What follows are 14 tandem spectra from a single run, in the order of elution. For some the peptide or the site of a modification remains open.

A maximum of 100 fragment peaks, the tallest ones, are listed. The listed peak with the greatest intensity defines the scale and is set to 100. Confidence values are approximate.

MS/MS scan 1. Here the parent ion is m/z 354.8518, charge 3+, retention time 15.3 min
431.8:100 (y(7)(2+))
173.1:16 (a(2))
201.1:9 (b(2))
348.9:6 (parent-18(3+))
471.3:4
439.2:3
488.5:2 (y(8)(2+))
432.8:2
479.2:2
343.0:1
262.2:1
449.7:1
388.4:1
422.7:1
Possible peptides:
1) SLSDRIEDK (99%)
Modified residues: none; Elemental formula: C43H75N13O18; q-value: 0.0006; Protein match: Uncharacterized lipoprotein YcdA (ycdA, O34538); Precursor neutral mass: 1061.534 Da

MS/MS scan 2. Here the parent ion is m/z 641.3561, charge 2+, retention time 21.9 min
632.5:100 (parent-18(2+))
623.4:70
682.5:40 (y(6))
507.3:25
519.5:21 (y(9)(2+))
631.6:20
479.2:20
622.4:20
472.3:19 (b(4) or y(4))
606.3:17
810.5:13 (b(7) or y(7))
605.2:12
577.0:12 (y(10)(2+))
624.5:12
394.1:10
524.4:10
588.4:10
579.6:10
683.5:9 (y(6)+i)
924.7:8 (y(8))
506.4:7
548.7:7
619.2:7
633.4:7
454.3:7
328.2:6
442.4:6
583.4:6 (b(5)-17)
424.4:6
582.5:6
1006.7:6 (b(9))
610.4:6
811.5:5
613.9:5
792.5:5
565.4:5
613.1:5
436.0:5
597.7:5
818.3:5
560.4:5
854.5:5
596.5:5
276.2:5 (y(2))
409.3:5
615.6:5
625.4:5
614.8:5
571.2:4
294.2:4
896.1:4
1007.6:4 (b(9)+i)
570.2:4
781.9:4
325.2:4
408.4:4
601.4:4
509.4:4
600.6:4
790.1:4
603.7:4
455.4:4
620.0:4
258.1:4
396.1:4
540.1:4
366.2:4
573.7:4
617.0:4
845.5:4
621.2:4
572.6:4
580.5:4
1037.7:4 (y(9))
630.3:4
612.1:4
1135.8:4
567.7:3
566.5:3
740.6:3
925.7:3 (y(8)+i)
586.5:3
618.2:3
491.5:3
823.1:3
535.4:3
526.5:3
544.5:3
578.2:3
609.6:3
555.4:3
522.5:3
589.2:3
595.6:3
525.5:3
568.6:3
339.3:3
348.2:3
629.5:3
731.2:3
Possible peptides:
1) Q(deam)DLNKPLPVEK (95%)
Modified residues: deamidation on Q1; Elemental formula: C57H96N14O19; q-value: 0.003; Protein match: ATP synthase subunit alpha (atpA, P37808); Precursor neutral mass: 1280.698 Da

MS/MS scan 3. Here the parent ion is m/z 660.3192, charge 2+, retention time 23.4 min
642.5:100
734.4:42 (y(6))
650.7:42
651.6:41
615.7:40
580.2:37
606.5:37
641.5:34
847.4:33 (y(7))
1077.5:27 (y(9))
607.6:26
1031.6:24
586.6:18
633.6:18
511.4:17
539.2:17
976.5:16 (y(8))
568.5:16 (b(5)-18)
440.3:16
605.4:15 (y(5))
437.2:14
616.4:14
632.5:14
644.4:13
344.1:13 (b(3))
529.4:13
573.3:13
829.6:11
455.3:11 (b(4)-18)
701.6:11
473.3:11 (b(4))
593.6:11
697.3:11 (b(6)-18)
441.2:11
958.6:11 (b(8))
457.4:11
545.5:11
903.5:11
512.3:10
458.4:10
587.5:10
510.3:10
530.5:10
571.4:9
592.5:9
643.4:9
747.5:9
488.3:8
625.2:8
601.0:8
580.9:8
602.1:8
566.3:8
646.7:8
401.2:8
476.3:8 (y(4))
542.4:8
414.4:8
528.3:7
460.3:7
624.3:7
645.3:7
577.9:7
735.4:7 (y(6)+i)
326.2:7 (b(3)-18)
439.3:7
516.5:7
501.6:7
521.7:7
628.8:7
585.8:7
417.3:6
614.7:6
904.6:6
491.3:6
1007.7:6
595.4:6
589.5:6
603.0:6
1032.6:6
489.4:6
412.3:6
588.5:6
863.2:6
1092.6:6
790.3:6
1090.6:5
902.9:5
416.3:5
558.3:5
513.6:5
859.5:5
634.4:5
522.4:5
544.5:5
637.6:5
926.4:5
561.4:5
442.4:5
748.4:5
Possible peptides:
1) ELTELQ(deam)ENQSK (75%)
2) ELTELQEN(deam)QSK (15%)
3) ELTELQENQ(deam)SK (5%)
Protein match: Peptidoglycan DL-endopeptidase CwlO (cwlO, P40767); Precursor neutral mass: 1318.624 Da

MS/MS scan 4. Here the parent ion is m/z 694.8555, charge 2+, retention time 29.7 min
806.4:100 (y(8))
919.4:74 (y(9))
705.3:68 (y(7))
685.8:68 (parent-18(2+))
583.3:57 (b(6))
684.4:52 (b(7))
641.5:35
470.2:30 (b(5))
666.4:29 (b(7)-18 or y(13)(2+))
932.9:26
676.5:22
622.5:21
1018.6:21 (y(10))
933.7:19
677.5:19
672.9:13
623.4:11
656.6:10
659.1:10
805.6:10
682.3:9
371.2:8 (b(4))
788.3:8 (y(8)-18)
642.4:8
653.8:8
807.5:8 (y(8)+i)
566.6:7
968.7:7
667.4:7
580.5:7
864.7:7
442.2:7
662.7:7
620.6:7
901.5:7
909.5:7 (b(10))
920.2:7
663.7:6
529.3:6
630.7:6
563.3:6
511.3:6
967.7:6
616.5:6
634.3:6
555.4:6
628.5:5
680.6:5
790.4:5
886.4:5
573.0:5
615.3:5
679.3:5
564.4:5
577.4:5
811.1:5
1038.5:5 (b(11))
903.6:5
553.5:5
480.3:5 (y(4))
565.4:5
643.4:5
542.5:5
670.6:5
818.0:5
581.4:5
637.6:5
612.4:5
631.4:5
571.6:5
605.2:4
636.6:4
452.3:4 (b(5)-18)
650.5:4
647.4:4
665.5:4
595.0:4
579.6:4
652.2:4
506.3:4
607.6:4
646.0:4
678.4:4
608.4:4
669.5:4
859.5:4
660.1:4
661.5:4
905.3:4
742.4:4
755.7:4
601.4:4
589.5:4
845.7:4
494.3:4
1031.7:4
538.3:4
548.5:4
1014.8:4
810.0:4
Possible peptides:
1) GAELVLTPGAEGM(ox)K (99%)
Modified residues: oxidation on M13; Elemental formula: C59H101N15O21S; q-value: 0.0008; Protein match: Cysteine synthase (cysK, P37887); Precursor neutral mass: 1387.696 Da

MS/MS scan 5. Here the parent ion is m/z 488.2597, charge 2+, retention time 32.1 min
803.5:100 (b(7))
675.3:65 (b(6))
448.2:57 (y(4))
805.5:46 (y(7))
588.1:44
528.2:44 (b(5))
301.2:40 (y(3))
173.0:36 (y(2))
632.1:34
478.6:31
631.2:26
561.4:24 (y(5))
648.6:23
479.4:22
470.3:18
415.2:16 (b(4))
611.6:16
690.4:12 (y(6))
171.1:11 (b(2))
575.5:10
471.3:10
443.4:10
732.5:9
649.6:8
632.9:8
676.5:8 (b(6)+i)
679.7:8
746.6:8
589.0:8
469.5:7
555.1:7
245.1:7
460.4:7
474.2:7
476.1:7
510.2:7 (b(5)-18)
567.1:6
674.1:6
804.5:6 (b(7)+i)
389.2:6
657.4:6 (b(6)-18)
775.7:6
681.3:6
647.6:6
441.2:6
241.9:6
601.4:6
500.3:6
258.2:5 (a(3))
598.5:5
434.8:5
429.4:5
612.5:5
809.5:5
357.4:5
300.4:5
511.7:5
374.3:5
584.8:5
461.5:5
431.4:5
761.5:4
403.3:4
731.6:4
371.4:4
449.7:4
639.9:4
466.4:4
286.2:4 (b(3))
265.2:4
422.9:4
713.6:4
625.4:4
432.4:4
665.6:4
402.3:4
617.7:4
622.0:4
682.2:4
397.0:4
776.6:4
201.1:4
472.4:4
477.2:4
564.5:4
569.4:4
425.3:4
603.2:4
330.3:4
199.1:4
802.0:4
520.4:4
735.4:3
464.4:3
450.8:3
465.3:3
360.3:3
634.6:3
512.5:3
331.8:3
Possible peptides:
1) AVDEIFKPG (99%)
Modified residues: none; Elemental formula: C45H70N10O14; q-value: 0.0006; Protein match: Phosphoribosylamine--glycine ligase (purD, P12039); Precursor neutral mass: 974.505 Da

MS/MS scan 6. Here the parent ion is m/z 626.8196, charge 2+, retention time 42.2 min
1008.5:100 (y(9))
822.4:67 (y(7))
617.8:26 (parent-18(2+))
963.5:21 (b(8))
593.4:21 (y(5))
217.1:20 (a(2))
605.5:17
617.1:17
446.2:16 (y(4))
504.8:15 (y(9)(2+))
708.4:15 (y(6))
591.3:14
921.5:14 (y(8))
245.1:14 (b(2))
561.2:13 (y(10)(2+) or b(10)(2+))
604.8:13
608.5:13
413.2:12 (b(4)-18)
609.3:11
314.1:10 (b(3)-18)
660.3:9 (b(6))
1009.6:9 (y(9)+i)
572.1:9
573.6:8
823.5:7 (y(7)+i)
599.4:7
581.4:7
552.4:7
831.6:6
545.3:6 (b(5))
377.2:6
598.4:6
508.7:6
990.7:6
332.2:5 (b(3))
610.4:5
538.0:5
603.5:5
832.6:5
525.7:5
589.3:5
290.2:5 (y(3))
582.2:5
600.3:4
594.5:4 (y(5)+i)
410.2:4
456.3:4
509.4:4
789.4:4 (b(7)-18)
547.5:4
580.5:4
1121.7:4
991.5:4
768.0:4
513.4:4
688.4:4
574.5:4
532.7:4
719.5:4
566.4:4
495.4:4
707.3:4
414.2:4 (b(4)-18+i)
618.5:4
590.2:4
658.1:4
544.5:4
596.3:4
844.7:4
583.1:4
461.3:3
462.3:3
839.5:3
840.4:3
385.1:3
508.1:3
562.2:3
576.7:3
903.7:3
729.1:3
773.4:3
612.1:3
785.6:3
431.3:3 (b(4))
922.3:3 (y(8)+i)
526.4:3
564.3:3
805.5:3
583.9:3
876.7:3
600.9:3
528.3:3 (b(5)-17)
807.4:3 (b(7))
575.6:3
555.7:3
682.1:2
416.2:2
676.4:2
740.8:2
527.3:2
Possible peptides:
1) MISVNDFRTGL (99%)
Modified residues: none; Elemental formula: C54H89N15O17S; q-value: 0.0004; Protein match: Elongation factor P (efp, P49778); Precursor neutral mass: 1251.625 Da

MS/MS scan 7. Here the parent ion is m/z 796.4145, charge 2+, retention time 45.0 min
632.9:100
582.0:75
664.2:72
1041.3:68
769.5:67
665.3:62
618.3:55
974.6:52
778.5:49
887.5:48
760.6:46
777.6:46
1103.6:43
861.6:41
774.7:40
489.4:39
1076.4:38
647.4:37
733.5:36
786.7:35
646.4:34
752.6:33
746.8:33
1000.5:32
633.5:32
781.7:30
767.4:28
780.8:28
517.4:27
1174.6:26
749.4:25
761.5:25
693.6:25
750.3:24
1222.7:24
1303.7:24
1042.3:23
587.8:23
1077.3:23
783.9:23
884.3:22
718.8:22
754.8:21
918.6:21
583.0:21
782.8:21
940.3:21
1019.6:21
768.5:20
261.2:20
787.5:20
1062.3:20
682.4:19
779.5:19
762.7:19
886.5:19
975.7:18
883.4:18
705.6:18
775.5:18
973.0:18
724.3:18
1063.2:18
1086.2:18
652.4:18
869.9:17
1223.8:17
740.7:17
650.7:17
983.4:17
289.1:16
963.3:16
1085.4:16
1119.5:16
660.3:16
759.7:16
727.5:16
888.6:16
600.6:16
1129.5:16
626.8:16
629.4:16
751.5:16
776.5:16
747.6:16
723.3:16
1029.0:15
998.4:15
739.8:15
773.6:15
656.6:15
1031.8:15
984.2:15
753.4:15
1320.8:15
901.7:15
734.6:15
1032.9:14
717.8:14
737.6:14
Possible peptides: unknown
Precursor neutral mass: 1590.814 Da

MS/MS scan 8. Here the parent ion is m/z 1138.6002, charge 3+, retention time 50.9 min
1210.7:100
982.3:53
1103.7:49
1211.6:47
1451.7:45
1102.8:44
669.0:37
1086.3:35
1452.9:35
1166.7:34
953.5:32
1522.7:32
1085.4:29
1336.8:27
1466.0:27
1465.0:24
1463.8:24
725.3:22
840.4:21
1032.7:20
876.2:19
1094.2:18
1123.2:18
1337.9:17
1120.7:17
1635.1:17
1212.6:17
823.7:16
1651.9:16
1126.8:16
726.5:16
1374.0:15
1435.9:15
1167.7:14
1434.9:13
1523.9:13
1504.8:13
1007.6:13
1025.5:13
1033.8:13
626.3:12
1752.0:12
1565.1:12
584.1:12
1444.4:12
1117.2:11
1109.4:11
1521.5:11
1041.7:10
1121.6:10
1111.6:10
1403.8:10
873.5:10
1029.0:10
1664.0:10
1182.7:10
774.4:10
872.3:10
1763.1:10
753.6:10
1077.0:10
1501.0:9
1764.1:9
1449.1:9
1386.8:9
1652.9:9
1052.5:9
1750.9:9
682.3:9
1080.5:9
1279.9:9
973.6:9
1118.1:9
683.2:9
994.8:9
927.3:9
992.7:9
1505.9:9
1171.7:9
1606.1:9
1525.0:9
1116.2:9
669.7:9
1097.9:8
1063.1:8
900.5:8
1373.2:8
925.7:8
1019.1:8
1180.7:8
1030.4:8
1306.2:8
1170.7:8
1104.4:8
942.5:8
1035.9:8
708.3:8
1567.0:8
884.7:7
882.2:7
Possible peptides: none found
Precursor neutral mass: 3412.779 Da

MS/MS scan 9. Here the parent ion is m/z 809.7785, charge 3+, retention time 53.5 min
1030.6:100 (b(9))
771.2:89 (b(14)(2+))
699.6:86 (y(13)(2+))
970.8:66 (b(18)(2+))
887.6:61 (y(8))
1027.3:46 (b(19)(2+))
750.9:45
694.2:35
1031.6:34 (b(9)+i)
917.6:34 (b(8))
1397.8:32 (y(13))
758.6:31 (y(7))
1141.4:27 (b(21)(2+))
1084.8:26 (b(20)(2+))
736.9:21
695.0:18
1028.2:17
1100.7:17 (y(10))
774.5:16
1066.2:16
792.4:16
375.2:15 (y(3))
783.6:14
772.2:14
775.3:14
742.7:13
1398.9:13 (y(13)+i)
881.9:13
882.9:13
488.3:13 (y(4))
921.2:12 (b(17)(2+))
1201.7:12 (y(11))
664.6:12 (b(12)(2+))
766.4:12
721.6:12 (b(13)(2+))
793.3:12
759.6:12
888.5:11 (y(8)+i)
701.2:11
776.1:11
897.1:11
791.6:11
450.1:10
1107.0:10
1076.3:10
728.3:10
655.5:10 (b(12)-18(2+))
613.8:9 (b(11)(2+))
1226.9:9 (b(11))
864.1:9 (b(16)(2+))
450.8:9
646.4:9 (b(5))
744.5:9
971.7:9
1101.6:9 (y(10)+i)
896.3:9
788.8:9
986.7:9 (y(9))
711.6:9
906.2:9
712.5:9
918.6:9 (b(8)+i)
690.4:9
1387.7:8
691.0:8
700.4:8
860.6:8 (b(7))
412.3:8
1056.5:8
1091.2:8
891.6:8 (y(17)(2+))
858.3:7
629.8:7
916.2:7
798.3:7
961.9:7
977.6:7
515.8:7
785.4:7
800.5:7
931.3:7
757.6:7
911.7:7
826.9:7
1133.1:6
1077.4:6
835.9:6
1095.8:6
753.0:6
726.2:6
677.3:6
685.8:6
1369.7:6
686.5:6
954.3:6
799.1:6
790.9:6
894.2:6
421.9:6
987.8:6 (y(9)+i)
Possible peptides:
1) RGVE(cam)FLTGLPVTNVEGNVIDLK (70%)
2) anything else (30%)
Precursor neutral mass: 2426.314 Da

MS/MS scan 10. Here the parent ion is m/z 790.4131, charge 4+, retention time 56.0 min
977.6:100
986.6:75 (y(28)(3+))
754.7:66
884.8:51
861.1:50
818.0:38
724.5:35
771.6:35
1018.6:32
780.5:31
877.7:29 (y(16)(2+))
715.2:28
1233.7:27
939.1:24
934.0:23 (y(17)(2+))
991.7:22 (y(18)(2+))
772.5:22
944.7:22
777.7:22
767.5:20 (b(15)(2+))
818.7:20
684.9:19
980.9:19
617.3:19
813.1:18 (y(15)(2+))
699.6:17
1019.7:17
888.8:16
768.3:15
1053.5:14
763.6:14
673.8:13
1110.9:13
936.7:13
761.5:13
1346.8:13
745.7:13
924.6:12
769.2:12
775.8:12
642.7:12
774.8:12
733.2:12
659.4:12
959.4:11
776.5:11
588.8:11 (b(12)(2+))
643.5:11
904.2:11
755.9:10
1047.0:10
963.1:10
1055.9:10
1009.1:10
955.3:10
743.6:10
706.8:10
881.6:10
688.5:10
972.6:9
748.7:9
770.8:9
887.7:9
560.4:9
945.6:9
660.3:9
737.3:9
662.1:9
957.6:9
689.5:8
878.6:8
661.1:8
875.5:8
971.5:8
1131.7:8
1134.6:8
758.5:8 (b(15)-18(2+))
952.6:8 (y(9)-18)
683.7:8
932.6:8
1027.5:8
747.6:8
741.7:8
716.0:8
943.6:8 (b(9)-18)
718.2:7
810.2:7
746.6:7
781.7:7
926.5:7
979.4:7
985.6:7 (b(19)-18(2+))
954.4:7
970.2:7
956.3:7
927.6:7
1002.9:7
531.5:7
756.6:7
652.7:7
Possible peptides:
1) SIAMRTPGFSGADLENLLNEAALVAARQNK at M+1 (65%)
2) SIAMR(cit)TPGFSGADLENLLNEAALVAARQNK (5%)
3) anything else (30%)
Precursor neutral mass: 3157.623 Da (M+1 peak)

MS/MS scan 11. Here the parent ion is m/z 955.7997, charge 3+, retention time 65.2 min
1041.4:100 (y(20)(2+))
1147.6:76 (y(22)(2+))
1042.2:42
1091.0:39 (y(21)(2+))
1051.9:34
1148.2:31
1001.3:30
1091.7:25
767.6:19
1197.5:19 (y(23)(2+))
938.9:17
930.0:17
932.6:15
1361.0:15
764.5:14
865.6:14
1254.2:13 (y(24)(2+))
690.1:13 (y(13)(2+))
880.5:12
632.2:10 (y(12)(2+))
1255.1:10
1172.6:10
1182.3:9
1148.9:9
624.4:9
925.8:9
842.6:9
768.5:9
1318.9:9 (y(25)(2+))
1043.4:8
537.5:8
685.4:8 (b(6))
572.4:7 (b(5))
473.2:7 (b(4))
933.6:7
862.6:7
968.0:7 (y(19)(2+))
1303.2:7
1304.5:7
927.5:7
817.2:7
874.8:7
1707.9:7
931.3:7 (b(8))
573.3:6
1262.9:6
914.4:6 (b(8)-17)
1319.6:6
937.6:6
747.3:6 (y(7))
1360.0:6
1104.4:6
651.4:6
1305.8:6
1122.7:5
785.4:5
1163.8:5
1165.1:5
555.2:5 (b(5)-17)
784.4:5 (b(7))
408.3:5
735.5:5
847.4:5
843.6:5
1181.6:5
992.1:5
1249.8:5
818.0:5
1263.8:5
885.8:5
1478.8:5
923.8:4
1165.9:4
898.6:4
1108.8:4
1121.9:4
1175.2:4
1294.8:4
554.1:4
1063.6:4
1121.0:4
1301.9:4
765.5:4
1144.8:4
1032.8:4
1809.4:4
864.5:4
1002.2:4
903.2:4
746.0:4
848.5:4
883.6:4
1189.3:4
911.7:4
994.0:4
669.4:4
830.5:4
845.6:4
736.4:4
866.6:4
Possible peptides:
1) NDENVLVFGEDVGVN(deam)GGVFRATEGLQ(deam)K (90%)
Modified residues: deamidation on N15 and deamidation on Q26; Elemental formula: C124H193N33O45; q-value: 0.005; Protein match: Pyruvate dehydrogenase E1 component subunit beta (pdhB, P21882); Precursor neutral mass: 2864.377 Da

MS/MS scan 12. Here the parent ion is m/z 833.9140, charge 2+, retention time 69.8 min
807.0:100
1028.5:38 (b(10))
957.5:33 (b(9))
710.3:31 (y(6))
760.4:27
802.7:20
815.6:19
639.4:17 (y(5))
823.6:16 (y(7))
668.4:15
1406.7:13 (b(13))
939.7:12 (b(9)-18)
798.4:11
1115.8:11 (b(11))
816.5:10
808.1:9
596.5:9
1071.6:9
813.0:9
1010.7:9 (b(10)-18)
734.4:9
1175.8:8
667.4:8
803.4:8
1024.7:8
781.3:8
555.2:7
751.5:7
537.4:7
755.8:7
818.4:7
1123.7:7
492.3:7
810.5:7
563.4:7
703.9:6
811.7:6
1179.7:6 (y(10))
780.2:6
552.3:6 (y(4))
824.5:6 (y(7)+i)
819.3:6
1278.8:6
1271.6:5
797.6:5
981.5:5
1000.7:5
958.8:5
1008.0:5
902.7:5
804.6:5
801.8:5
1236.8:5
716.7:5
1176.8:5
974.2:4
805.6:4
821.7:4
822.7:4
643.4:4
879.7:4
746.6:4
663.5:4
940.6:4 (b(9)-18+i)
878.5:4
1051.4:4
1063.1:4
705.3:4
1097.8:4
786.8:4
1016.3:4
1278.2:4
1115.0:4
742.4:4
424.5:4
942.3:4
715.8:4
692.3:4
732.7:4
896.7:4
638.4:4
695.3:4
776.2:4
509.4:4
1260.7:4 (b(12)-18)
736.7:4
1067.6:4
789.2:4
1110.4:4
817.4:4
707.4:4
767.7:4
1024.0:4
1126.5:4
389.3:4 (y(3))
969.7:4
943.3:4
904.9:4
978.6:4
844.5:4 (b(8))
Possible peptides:
1) DTGTIQDLLASYQLE (99%)
Modified residues: none; Elemental formula: C72H115N17O28; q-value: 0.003; Protein match: Sulfur carrier protein ThiS (thiS, O31617); Precursor neutral mass: 1665.813 Da

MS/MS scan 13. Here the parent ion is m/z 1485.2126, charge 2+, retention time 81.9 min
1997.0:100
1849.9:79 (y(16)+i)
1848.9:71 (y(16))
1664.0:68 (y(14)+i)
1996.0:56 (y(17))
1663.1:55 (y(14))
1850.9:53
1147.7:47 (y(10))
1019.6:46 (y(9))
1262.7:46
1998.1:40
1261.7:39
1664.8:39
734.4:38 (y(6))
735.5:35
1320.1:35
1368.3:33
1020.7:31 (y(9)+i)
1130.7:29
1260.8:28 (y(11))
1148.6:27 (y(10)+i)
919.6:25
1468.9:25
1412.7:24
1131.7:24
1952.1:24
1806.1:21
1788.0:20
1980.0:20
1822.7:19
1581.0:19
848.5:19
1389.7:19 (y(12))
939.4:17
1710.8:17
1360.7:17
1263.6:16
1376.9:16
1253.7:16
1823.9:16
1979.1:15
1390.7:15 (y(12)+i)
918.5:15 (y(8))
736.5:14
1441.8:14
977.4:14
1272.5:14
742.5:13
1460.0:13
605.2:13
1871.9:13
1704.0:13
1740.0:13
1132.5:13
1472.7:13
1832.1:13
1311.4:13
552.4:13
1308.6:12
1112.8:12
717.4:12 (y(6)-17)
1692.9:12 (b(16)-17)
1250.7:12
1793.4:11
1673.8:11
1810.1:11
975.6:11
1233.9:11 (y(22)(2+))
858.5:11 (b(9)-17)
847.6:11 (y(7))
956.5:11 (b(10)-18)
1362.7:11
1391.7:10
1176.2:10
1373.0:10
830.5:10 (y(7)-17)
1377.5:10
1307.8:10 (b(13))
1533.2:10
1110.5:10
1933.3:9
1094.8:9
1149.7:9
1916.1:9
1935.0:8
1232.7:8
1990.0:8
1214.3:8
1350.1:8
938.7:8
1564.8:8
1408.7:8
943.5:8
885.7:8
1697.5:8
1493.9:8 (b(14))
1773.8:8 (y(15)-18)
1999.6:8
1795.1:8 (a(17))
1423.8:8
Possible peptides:
1) AFIN(deam)GNTGVVFGEWSEIQTAIEENQSK (50%)
2) AFINGN(deam)TGVVFGEWSEIQTAIEENQSK (40%)
Protein match: 2,3,4,5-tetrahydropyridine-2,6-dicarboxylate N-acetyltransferase (dapH, O34981); Precursor neutral mass: 2968.411 Da

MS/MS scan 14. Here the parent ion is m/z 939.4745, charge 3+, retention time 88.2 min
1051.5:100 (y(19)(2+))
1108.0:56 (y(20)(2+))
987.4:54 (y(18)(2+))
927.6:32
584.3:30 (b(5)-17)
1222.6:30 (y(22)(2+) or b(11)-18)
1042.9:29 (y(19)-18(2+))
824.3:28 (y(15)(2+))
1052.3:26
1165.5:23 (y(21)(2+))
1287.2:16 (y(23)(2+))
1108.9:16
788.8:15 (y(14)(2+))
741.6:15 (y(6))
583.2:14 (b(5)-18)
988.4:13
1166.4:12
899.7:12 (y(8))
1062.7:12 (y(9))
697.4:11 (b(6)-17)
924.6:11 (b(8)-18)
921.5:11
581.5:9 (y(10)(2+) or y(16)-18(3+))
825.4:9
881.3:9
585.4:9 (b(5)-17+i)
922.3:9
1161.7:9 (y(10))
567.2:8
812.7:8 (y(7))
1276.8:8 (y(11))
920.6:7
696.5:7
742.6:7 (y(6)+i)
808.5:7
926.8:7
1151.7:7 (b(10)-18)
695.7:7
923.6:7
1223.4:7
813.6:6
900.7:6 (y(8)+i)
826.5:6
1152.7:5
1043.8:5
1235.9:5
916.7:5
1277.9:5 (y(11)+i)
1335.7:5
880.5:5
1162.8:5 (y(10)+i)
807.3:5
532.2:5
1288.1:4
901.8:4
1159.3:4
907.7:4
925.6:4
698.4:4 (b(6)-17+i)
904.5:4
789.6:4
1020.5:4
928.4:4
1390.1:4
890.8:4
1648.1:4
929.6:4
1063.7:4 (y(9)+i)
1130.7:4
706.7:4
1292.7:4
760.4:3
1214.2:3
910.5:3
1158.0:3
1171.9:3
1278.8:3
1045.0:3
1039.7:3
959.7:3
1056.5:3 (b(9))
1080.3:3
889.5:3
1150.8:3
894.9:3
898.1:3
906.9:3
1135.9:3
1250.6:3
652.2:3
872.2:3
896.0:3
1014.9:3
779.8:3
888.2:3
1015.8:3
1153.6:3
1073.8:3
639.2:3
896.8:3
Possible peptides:
1) QNENDIQ(deam)VNIAGEIDVYSAPVLREK at M+1 (90%)
Modified residues: deamidation on Q7; Elemental formula: C121H195N33O44; Protein match: Anti-sigma-B factor antagonist (rsbV, P17903); Precursor neutral mass: 2815.402 Da (M+1 peak)

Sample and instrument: Sample source (organism): Bacillus subtilis subsp. subtilis str. 168. Sample details: strain: 168 trp+; material: cells (intracellular proteins); extract: Lys-C digest; method: LTQ Orbitrap Elite, CID. The spectra were recorded with CID fragmentation. MS2 resolution: low (0.5 m/z tolerance).